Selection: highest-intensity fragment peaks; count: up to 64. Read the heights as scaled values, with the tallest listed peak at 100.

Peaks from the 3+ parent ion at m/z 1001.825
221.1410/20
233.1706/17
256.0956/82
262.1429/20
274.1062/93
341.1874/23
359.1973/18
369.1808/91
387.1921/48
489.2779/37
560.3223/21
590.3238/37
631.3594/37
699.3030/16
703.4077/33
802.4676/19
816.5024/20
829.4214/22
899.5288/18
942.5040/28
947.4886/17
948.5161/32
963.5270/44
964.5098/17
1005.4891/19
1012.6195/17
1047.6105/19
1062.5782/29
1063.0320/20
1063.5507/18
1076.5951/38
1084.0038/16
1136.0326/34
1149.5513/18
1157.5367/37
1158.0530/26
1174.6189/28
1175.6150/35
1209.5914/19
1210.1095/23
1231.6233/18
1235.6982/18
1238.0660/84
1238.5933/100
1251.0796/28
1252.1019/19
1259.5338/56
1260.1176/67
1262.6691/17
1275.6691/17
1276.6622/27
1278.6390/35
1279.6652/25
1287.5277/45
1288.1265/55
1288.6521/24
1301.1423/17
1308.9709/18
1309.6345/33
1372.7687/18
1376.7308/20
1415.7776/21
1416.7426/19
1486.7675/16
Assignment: no reliable match
Observed mass: 3002.453 Da

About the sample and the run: The sample derives from Homo sapiens. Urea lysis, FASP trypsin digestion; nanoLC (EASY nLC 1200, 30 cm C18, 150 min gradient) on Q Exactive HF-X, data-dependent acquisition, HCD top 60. Sample conditions: strain: HK-2; material: cells. Peptides were produced with trypsin as the protease. Fragmentation used: HCD.